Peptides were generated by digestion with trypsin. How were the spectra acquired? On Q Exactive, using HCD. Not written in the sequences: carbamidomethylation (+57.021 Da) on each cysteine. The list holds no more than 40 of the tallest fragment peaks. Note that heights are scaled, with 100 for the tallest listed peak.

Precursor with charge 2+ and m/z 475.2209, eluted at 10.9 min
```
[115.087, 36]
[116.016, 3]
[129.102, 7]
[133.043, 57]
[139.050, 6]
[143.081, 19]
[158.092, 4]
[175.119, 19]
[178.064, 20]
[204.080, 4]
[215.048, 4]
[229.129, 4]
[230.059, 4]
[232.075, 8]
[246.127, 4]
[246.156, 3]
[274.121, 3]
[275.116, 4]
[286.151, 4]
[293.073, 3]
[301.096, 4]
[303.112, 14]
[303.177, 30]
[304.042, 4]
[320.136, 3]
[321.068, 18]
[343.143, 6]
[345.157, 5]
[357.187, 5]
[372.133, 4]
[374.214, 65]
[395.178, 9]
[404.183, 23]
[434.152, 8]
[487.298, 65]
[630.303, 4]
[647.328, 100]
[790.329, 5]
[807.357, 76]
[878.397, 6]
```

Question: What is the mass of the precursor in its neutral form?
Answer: Applying (m/z − 1.00728) × 2 yields 948.427 Da.

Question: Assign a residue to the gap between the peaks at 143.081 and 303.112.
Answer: Gap 160.031: cysteine (C) with carbamidomethylation, residue mass 160.031.

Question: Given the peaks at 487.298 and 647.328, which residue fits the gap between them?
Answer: gap=160.030; residue=cysteine (C) with carbamidomethylation; residue mass=160.031

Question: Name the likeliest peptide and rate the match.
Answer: AACCLAGAR [confident]

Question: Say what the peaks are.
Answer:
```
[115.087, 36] a2
[116.016, 3] unassigned
[129.102, 7] unassigned
[133.043, 57] imm C(cam)
[139.050, 6] unassigned
[143.081, 19] b2
[158.092, 4] y1-NH3
[175.119, 19] y1
[178.064, 20] unassigned
[204.080, 4] internal-AC-CO
[215.048, 4] unassigned
[229.129, 4] y2-NH3
[230.059, 4] unassigned
[232.075, 8] internal-AC
[246.127, 4] internal-CL-CO
[246.156, 3] y2
[274.121, 3] internal-CL
[275.116, 4] a3
[286.151, 4] y3-NH3
[293.073, 3] internal-CC-CO
[301.096, 4] unassigned
[303.112, 14] b3
[303.177, 30] y3
[304.042, 4] unassigned
[320.136, 3] unassigned
[321.068, 18] internal-CC
[343.143, 6] unassigned
[345.157, 5] internal-CLA
[357.187, 5] y4-NH3
[372.133, 4] unassigned
[374.214, 65] y4
[395.178, 9] unassigned
[404.183, 23] y7^2
[434.152, 8] internal-CCL
[487.298, 65] y5
[630.303, 4] y6-NH3
[647.328, 100] y6
[790.329, 5] y7-NH3
[807.357, 76] y7
[878.397, 6] y8
```

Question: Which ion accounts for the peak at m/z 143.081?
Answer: The ion b2 gives the peak at m/z 143.081; it corresponds to the first 2 residues (AA), charge 1+.

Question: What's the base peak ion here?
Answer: The peak at m/z 647.328 is the ion y6, which here means the last 6 residues (CLAGAR), charge 1+.